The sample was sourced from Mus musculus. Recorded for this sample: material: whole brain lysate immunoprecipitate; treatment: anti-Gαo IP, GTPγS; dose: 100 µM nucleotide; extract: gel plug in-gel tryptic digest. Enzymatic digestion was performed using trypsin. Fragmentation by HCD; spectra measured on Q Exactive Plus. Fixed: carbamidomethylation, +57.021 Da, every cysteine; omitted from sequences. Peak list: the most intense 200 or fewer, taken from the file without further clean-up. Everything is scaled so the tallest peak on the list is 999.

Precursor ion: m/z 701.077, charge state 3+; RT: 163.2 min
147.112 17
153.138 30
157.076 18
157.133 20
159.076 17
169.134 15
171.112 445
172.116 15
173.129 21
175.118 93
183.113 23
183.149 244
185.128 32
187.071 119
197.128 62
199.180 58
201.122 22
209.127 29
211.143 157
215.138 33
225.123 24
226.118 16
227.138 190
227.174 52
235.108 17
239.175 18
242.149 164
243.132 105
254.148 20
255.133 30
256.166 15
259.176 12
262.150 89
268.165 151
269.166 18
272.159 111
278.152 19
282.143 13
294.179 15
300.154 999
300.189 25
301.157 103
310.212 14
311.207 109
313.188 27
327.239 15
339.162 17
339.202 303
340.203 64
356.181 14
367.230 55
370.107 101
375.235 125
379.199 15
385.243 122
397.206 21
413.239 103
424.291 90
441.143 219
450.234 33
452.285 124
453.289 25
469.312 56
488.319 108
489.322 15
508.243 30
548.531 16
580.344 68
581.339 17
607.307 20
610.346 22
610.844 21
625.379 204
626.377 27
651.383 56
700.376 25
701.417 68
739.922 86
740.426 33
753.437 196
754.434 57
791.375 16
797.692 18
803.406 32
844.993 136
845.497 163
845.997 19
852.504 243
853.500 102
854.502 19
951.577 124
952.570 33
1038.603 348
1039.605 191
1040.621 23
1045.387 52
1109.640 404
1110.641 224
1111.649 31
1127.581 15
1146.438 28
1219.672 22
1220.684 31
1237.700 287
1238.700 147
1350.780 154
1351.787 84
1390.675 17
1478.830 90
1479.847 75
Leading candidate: LGELPLGALQASVVQHLLSR [0.99]
Modified residues: none | Calculated mass: 2100.2055 Da | Matched intensity: 81% | Bond coverage: 16 of 19 | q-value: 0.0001 | Protein: Proline rich 36 (Prr36, E9PV26) | Residues: 996-1015
Matched peaks: 175.118 is y1 | 262.150 is y2 | 375.235 is y3 | 488.319 is y4 | 625.379 is y5 | 313.188 is y5 2+ | 753.437 is y6 | 852.504 is y7 | 951.577 is y8 | 1038.603 is y9 | 1109.640 is y10 | 1237.700 is y11 | 1350.780 is y12 | 1478.830 is y14 | 739.922 is y14 2+ | 844.993 is y16 2+ | 171.112 is b2 | 300.154 is b3 | 413.239 is b4 | 1220.684 is y11-NH3 | 610.346 is y11-H2O 2+ | 282.143 is b3-H2O | 272.159 is a3 | 385.243 is a4 | 157.133 is int AL-CO | 159.076 is int AS | 173.129 is int LS-CO | 183.113 is int LS-H2O | 183.149 is int LP-CO | 185.128 is int AL | 187.071 is int GE | 199.180 is int LL-CO | 201.122 is int LS | 211.143 is int LP | 215.138 is int EL-CO | 225.123 is int EL-H2O | 227.174 is int LL | 242.149 is int LQ | 243.132 is int EL | 268.165 is int PLG | 339.202 is int PLGA | 397.206 is int GELP | 452.285 is int PLGAL | 580.344 is int PLGALQ | 172.116 is b2 isotope | 269.166 is int PLG isotope | 301.157 is b3 isotope | 340.203 is int PLGA isotope | 453.289 is int PLGAL isotope | 489.322 is y4 isotope | 610.844 is y11-H2O 2+ isotope | 626.377 is y5 isotope | 740.426 is y14 2+ isotope | 754.434 is y6 isotope | 845.497 is y16 2+ isotope | 845.997 is y16 2+ 2nd isotope | 853.500 is y7 isotope | 854.502 is y7 2nd isotope | 1039.605 is y9 isotope | 1110.641 is y10 isotope | 1111.649 is y10 2nd isotope | 1238.700 is y11 isotope | 1351.787 is y12 isotope